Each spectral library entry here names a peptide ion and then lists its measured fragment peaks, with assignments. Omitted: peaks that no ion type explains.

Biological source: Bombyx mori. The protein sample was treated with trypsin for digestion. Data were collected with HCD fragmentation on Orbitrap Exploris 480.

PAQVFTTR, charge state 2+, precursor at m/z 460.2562
101.072 61 Q immonium
120.082 44 F immonium
141.103 79 a2
158.094 14 y1-NH3
169.098 44 b2
175.121 81 y1
259.144 10 y2-NH3
297.158 40 b3
367.207 10 y6-H2O²⁺
377.217 15 y3
524.287 57 y4
623.356 57 y5
734.390 21 y6-NH3
751.416 84 y6
805.422 12 y7-NH3
822.453 100 y7
Est. probability: 0.99